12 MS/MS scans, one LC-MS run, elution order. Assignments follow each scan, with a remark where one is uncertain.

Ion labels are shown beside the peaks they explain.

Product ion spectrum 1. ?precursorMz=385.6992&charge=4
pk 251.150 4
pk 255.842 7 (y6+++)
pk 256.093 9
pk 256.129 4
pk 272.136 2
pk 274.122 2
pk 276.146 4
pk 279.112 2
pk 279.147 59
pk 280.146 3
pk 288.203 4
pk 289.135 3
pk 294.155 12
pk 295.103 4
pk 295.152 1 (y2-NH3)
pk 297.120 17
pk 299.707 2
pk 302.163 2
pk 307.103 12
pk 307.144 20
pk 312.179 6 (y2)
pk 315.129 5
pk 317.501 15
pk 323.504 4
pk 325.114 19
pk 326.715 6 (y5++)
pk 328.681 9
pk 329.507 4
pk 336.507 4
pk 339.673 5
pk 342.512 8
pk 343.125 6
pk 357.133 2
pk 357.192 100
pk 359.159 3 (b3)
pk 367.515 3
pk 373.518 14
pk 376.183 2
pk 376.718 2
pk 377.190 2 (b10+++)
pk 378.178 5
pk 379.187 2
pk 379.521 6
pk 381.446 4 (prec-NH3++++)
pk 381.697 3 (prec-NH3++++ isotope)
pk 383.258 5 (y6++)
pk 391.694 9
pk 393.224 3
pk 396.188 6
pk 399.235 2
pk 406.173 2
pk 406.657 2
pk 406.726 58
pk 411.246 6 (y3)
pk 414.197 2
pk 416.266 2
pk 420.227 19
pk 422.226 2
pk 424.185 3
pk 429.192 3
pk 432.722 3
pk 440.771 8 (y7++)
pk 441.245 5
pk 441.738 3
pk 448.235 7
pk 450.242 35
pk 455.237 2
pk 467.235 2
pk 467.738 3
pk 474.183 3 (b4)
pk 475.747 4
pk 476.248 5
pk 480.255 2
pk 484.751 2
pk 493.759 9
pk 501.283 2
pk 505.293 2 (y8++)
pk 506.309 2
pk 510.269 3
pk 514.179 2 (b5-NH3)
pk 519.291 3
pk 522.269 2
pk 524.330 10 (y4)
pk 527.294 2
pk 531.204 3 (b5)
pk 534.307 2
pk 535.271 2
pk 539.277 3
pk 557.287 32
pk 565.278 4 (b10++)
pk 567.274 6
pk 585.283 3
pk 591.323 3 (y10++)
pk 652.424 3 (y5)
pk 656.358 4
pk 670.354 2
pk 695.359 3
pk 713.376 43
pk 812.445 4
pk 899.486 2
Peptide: KDDDGEDLKLVHR
Confidence: fairly confident, 90%
Formula: C64H106N20O24
Precursor mass error: -0.8 ppm
Bond coverage: 9 of 12
Protein match: Serine/threonine protein kinase (MXAN_6570, Q1CY31)
Protein's organism: Myxococcus xanthus
Neutral mass: 1538.768 Da
Order not fixed by the main ion series: K1-D3, H12-R13

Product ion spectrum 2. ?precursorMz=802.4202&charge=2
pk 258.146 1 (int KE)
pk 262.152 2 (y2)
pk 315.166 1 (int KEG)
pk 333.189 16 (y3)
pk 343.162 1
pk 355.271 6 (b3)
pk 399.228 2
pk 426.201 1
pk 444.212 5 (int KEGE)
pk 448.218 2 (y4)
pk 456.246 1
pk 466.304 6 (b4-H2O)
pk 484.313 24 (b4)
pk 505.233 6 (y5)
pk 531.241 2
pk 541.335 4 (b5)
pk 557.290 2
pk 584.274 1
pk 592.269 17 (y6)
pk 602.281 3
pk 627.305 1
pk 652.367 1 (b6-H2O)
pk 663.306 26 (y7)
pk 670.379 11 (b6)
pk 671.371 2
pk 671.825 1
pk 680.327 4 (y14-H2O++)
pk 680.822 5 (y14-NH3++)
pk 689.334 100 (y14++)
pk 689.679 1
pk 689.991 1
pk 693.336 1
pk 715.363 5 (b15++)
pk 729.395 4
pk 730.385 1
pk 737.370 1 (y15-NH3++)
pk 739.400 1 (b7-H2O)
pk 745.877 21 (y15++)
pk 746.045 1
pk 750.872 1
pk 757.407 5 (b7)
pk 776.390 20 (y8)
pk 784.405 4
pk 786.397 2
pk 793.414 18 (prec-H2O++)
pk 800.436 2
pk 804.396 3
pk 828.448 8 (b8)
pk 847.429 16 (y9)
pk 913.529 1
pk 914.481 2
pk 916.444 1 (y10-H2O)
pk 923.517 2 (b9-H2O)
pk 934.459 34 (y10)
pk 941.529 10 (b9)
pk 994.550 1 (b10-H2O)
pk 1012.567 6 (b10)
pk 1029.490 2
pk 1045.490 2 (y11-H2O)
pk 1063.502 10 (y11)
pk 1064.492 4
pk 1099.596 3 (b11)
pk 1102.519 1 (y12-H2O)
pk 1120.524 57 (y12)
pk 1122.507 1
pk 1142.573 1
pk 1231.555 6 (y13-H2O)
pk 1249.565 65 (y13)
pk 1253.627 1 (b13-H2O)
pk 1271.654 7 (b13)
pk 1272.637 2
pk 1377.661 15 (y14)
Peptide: LLKEGESALASGDASR
Confidence: confident, 99%
Formula: C66H114N20O26
Precursor mass error: +2.8 ppm
Bond coverage: 15 of 15
Protein match: Serine/threonine protein kinase (MXAN_6183, Q1CZ59)
Protein's organism: Myxococcus xanthus
Neutral mass: 1602.826 Da
Order not fixed by the main ion series: none

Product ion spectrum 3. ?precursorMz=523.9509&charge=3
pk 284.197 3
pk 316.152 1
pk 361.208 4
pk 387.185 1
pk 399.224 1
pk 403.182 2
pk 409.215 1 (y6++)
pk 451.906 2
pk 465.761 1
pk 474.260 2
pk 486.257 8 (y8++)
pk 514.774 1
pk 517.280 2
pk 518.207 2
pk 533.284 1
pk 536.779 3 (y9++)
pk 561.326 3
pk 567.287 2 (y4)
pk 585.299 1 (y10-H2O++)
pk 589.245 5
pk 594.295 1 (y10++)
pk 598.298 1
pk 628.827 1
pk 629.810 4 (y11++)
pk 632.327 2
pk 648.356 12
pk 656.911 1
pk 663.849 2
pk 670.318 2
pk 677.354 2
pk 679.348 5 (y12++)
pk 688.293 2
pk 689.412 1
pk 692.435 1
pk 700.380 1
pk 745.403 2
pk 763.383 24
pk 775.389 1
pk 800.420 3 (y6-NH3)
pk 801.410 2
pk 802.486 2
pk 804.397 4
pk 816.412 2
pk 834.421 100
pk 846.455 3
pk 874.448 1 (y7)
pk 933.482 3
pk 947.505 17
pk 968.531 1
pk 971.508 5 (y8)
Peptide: VIVADTPGHIQYTR
Confidence: fairly confident, 90%
Formula: C70H112N20O21
Precursor mass error: -0.1 ppm
Bond coverage: 8 of 13
Protein match: sulfate adenylyltransferase (cysN, Q1D9W7)
Protein's organism: Myxococcus xanthus
Neutral mass: 1568.831 Da
Order not fixed by the main ion series: V1-I2, H9-I10, Q11-R14

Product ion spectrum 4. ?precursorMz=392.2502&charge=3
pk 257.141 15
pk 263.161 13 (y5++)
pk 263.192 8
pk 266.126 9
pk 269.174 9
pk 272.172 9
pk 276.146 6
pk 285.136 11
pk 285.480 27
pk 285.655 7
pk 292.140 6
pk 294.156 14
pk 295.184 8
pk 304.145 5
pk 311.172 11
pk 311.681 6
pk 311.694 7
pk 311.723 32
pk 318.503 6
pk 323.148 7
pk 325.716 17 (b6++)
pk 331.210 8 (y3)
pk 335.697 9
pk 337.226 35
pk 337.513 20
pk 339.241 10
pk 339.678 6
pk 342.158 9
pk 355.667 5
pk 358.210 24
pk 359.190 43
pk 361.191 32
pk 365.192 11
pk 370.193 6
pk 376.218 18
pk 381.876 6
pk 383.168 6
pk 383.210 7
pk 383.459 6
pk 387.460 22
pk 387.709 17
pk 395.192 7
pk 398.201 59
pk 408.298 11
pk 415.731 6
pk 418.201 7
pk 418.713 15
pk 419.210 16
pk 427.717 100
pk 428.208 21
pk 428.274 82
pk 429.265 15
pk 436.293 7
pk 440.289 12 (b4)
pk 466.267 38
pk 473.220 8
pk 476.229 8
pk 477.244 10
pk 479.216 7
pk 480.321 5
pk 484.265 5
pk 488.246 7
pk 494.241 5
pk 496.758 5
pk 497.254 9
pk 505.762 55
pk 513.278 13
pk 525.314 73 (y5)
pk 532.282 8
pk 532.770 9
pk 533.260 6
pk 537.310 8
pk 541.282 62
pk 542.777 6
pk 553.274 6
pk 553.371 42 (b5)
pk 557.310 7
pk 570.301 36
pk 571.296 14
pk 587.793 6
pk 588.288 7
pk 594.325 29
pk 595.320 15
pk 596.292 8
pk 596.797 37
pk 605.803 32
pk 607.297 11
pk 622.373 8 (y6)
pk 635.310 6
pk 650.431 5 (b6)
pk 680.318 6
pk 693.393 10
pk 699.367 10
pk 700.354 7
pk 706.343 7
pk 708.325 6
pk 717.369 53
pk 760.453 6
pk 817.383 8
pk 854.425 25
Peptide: TLKPLPPPVGR
Confidence: leaning, 75%
Alternatives: another sequence or form (doubtful, 25%)
Neutral mass: 1173.729 Da
Apparently also in the isolation window: QLLEAGVHFGHQTK (4+), giving 376.218 y3 | 513.278 y4 | 570.301 y5 | 717.369 y6 | 854.425 y7

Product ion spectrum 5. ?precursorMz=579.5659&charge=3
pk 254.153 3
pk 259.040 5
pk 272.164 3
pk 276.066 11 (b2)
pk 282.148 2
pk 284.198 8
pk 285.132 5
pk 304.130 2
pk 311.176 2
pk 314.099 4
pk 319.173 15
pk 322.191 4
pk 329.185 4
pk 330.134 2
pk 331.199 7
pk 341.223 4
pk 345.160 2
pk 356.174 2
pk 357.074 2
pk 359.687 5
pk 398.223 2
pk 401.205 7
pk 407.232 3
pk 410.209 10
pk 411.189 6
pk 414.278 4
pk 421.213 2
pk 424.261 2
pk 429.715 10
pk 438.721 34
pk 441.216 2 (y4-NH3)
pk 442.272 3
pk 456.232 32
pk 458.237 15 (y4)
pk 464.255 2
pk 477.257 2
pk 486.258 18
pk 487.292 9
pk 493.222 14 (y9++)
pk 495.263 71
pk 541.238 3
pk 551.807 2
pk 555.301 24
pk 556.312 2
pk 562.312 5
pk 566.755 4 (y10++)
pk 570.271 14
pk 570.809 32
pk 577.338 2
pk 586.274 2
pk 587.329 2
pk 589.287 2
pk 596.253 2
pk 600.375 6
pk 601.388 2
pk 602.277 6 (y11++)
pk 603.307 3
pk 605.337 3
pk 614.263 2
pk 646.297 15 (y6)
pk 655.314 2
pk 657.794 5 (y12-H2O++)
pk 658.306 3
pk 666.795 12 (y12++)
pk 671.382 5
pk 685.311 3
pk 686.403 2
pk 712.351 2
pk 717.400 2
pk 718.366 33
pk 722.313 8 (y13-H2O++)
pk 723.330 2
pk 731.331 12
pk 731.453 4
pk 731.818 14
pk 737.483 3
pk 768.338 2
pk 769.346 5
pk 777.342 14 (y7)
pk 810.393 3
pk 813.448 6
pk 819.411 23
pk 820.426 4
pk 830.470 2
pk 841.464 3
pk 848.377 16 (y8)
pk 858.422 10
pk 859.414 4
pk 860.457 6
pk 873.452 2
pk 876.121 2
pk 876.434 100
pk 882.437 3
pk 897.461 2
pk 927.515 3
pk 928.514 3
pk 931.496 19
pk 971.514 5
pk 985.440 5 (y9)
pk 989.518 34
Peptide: DC[Carbamidomethyl]EEAFHAMGMPEGR
Confidence: confident, 99%
Formula: C70H105N21O25S3
Precursor mass error: +0.4 ppm
Bond coverage: 9 of 14
Protein match: Replication-associated recombination protein A (MXAN_2846, Q1D8G6)
Protein's organism: Myxococcus xanthus
Neutral mass: 1735.676 Da
Order not fixed by the main ion series: D1-C2, G10-M11, P12-R15
Apparently also in the isolation window: QVAEMLGVSPK (2+), giving 331.199 y3 | 487.292 y5 | 600.375 y6 | 860.457 y8 | 931.496 y9

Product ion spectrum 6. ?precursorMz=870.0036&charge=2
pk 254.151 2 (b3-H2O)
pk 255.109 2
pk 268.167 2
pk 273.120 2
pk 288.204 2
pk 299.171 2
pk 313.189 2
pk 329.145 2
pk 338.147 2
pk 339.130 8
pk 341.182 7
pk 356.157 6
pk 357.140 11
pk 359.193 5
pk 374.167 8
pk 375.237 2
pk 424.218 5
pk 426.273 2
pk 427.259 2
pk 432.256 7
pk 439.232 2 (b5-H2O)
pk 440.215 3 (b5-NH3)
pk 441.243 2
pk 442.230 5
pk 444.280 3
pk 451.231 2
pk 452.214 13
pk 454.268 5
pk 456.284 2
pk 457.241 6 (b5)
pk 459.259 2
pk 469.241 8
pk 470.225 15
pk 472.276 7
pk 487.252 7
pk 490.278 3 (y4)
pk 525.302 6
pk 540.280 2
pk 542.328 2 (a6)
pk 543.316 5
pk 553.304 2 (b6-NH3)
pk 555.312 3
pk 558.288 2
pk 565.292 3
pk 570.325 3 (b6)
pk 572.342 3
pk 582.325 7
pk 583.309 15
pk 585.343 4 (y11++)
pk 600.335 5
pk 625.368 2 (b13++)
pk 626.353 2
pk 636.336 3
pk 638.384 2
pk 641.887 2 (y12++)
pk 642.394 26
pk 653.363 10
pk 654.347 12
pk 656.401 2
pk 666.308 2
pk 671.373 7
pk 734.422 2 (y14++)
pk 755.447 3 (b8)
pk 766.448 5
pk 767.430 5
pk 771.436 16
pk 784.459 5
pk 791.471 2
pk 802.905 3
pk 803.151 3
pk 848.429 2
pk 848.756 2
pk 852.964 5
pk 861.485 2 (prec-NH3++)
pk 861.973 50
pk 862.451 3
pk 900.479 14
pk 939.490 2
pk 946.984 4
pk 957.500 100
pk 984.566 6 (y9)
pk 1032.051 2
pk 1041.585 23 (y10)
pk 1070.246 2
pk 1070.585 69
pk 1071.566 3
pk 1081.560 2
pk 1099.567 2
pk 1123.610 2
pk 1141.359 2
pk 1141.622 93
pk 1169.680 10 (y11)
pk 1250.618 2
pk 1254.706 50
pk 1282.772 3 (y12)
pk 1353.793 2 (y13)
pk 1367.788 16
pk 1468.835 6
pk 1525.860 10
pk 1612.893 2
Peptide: SALNALKGPLGNLPAFR
Confidence: fairly confident, 90%
Formula: C79H131N23O21
Precursor mass error: +2.1 ppm
Bond coverage: 7 of 16
Protein match: Type VI secretion system-associated protein (MXAN_4807, Q1D305)
Protein's organism: Myxococcus xanthus
Neutral mass: 1737.993 Da
Order not fixed by the main ion series: S1-L3, P9-L13, P14-R17
Apparently also in the isolation window: QSGTLLALGEEPIGSLR (2+), giving 273.120 b3 | 288.204 y2 | 374.167 b4 | 375.237 y3 | 432.256 y4 | 487.252 b5 | 600.335 b6 | 642.394 y6 | 671.373 b7 | 771.436 y7 | 784.459 b8 | 900.479 y8 | 957.500 y9 | 1070.585 y10 | 1099.567 b11 | 1141.622 y11 | 1254.706 y12 | 1367.788 y13 | 1468.835 y14 | 1525.860 y15 | 1612.893 y16

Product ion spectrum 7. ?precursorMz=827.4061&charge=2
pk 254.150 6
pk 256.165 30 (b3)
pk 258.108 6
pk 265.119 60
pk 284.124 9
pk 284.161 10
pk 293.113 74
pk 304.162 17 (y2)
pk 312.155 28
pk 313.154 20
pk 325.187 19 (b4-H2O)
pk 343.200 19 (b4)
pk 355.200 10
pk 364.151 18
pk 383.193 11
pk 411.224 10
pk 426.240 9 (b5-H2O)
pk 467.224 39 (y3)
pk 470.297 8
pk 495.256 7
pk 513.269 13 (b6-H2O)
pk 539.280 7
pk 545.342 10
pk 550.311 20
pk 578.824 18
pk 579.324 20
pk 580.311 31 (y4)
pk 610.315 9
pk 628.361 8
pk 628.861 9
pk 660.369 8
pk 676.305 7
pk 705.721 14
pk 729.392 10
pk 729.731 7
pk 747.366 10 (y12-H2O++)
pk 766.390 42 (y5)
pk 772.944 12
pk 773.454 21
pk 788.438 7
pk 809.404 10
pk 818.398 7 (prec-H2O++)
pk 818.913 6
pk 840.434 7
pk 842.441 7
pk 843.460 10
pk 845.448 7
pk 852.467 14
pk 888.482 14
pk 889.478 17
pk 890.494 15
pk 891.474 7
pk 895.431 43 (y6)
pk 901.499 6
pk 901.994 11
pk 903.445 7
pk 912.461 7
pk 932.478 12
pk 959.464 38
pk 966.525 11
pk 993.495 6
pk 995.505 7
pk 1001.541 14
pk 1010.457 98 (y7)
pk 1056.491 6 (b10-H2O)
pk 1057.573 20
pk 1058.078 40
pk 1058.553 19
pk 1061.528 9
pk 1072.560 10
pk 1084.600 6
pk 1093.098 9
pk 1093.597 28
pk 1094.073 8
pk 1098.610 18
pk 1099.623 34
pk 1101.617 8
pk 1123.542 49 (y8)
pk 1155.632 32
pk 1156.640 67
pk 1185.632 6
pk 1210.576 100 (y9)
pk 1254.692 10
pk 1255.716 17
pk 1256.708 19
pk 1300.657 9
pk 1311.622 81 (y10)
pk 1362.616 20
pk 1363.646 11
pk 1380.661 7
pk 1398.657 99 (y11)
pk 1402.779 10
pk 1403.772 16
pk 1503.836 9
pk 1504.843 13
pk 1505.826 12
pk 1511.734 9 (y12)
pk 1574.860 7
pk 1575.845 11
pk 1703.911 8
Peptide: AALSTSLDEWLYER
Confidence: confident, 99%
Formula: C74H112N18O25
Precursor mass error: -4.2 ppm
Bond coverage: 11 of 13
Protein match: Non-ribosomal peptide synthase/polyketide synthase (MXAN_4299, Q1D4E9)
Protein's organism: Myxococcus xanthus
Neutral mass: 1652.798 Da
Order not fixed by the main ion series: E13-R14
Apparently also in the isolation window: LLKDLLPVMDNLDR (2+), giving 470.297 b4 | 959.464 y8 | 1185.632 y10 | 1300.657 y11

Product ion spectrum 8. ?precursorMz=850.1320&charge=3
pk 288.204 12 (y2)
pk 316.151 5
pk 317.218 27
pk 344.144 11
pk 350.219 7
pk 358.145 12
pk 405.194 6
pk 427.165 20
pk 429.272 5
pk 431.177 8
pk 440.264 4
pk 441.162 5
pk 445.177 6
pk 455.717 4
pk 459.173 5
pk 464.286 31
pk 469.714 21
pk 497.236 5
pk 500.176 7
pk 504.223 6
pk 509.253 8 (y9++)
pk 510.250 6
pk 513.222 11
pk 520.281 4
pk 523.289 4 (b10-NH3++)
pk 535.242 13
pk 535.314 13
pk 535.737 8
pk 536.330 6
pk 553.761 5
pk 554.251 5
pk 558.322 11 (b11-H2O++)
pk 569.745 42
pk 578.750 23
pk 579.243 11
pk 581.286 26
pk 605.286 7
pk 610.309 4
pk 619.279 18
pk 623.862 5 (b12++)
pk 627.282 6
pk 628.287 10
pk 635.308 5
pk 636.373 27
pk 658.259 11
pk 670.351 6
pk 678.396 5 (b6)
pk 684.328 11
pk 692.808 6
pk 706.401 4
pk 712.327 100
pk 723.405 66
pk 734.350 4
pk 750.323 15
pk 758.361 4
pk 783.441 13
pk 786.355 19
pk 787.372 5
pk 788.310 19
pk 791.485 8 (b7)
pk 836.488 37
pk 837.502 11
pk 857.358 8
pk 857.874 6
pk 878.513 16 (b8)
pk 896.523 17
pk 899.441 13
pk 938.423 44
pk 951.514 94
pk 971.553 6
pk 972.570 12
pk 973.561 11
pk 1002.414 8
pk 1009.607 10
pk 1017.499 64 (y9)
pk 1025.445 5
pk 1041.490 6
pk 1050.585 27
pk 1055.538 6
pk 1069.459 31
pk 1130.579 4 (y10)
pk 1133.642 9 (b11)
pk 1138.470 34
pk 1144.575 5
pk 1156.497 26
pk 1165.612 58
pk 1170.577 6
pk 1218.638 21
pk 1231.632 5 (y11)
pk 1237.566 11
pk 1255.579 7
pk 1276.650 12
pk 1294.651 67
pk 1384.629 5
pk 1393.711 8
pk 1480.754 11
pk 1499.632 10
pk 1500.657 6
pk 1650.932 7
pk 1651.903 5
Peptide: HITQVVLSPSALATLPEGAYPDLR
Confidence: fairly confident, 90%
Formula: C115H186N30O35
Precursor mass error: +1.8 ppm
Bond coverage: 9 of 23
Protein match: Non-ribosomal peptide synthetase (mchB, Q1D517)
Protein's organism: Myxococcus xanthus
Neutral mass: 2547.374 Da
Order not fixed by the main ion series: H1-V6, P9-A11, P16-D22, L23-R24
Apparently also in the isolation window: LVHC[Carbamidomethyl]AMPEMSVEDVDLSTAFLGK (3+), giving 317.218 y3 | 350.219 b3 | 464.286 y4 | 510.250 b4 | 581.286 b5 | 636.373 y6 | 712.327 b6 | 723.405 y7 | 836.488 y8 | 938.423 b8 | 951.514 y9 | 1050.585 y10 | 1069.459 b9 | 1156.497 b10 | 1165.612 y11 | 1294.651 y12 | 1480.754 y14 | 1499.632 b13

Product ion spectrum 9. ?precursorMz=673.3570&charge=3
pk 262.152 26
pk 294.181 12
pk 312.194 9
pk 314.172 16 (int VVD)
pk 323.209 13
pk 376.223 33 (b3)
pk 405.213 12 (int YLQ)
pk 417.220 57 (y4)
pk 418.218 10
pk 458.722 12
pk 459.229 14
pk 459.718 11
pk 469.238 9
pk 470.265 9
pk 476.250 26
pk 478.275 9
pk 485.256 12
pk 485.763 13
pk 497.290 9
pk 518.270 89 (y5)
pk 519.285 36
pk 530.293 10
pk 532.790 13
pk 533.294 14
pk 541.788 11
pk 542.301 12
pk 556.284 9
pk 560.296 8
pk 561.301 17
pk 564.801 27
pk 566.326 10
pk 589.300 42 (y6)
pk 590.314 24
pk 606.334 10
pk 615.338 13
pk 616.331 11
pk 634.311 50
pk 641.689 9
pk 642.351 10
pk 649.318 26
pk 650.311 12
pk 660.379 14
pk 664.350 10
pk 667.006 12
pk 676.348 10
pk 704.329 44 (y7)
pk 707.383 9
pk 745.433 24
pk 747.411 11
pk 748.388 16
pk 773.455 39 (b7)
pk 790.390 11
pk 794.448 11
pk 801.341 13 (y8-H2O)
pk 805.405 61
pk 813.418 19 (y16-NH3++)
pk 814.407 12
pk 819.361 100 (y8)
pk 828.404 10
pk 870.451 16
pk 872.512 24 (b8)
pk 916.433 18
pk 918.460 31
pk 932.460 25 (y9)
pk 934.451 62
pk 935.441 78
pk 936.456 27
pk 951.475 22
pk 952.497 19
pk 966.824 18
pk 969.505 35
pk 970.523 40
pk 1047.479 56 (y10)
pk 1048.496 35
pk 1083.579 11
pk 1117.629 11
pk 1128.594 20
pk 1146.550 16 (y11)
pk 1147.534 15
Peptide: LVYLQGVVVDIDDATGQGR
Confidence: confident, 99%
Formula: C88H144N24O30
Precursor mass error: +0.6 ppm
Bond coverage: 10 of 18
Protein match: Metallophosphoesterase (MXAN_2977, Q1D837)
Protein's organism: Myxococcus xanthus
Neutral mass: 2017.049 Da
Order not fixed by the main ion series: L1-Y3, L4-V7, G16-R19

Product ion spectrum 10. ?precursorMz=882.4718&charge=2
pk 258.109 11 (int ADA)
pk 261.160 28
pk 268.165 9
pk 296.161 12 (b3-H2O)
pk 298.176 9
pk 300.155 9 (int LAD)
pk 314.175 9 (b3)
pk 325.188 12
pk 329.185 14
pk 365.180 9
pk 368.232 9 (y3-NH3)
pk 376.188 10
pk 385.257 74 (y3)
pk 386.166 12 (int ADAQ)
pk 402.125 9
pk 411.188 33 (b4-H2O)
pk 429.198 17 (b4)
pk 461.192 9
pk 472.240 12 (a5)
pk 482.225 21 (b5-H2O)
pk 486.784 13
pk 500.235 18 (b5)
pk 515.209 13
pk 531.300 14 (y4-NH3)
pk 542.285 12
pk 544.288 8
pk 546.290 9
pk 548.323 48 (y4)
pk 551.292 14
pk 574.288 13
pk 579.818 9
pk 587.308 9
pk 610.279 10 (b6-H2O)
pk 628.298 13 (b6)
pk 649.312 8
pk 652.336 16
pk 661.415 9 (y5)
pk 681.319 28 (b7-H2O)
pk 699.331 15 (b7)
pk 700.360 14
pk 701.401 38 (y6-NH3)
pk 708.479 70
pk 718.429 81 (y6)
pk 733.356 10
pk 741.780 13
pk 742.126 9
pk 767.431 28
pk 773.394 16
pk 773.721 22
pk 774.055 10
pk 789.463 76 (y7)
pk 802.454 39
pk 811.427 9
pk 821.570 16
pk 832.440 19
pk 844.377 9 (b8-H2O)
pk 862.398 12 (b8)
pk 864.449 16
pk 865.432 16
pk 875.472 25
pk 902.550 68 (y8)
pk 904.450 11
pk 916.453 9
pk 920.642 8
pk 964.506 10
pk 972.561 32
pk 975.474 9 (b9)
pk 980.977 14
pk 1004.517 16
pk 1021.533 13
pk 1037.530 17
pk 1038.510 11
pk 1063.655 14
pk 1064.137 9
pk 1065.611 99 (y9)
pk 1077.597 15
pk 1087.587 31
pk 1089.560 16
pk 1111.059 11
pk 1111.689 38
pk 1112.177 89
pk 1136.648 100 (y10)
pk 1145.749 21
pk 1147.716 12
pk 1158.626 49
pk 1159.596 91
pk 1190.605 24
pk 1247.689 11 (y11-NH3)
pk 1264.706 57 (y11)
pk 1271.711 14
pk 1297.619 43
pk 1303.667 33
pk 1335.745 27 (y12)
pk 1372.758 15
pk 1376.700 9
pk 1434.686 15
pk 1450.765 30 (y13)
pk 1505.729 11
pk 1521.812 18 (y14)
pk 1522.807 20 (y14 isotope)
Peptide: ELADAQAYLAGLYPLR
Confidence: confident, 99%
Formula: C81H126N20O24
Precursor mass error: +2.1 ppm
Bond coverage: 12 of 15
Protein match: Peptidase, M16 (Pitrilysin) family (MXAN_3713, Q1D624)
Protein's organism: Myxococcus xanthus
Neutral mass: 1762.929 Da
Order not fixed by the main ion series: E1-L2, P14-R16
Apparently also in the isolation window: FLDGDNIETQYHETIYTLTIADGLTGINNKR (4+), giving 261.160 b2 | 376.188 b3 | 802.454 y7 | 972.561 y9 | 1087.587 y10 | 1158.626 y11 | 1271.711 y12 | 1372.758 y13

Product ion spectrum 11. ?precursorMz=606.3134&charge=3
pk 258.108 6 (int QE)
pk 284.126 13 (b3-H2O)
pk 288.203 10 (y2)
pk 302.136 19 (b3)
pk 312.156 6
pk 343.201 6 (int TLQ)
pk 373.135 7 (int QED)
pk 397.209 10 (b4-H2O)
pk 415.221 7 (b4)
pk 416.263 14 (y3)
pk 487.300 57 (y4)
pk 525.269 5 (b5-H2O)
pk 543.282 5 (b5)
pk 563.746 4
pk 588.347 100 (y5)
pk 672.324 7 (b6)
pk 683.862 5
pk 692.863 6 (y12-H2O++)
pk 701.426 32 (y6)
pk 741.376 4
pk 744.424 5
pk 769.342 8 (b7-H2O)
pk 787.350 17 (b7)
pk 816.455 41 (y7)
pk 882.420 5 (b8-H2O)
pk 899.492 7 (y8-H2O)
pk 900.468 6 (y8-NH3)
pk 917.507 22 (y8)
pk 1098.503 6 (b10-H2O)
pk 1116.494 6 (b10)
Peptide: AETLQEDLTDLTAQLR
Confidence: confident, 99%
Formula: C76H129N21O30
Precursor mass error: -1.7 ppm
Bond coverage: 12 of 15
Protein match: Tetratricopeptide repeat protein (MXAN_4870, Q1D2U5)
Protein's organism: Myxococcus xanthus
Neutral mass: 1815.918 Da
Order not fixed by the main ion series: A1-T3, L15-R16

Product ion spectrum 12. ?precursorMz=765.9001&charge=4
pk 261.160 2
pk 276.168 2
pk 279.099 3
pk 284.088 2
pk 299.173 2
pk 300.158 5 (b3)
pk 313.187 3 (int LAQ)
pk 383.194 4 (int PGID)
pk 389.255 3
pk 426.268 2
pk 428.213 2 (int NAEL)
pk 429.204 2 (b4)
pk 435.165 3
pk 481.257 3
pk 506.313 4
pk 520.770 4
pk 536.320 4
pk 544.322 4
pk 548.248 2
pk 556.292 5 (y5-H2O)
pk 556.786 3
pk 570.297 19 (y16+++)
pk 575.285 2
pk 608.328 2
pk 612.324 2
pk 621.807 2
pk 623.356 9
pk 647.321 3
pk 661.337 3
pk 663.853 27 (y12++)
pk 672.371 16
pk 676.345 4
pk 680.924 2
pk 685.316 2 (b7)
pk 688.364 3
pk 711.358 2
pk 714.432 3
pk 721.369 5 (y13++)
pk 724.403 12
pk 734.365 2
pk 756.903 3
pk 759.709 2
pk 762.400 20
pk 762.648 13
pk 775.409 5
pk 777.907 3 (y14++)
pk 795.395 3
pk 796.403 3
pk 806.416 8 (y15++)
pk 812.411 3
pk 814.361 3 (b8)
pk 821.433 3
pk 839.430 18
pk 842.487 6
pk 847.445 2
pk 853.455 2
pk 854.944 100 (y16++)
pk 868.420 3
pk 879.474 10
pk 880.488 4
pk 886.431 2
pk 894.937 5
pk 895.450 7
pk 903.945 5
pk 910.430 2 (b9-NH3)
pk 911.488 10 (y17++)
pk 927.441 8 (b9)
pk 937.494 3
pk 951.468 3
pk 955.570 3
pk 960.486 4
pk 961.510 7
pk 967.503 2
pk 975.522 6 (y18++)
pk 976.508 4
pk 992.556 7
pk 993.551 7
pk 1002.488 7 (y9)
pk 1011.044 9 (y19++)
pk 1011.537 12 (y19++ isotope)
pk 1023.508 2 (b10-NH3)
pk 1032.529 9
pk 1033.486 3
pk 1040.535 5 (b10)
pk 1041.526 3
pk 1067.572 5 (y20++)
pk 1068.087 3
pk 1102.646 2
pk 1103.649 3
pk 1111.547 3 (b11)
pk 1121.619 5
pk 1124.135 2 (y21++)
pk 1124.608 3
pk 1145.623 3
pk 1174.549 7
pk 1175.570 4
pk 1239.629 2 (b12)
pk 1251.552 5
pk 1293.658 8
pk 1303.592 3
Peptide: DIAEANAELLAQLPGIDPARIPSMQEAAR
Confidence: confident, 99%
Formula: C131H218N38O44S
Precursor mass error: +0.1 ppm
Bond coverage: 14 of 28
Protein match: Transcription termination/antitermination protein NusA (nusA, Q1DAM8)
Protein's organism: Myxococcus xanthus
Neutral mass: 3059.571 Da
Order not fixed by the main ion series: D1-A3, A5-A7, P18-R20, I21-R29
Apparently also in the isolation window: AILAHPEFIEGDYDTSFLTR (3+), giving 276.168 y2 | 389.255 y3 | 506.313 b5 | 536.320 y4 | 623.356 y5 | 724.403 y6 | 839.430 y7 | 879.474 b8 | 992.556 b9 | 1293.658 b12 | 1303.592 y11

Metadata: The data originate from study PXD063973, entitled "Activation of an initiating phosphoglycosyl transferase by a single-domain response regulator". Source organism: Myxococcus xanthus DK 1622. Sample conditions: strain: DK1622 background; material: cells. The protease used was trypsin. The instrument in this experiment was Orbitrap Exploris 480; ions were fragmented by HCD.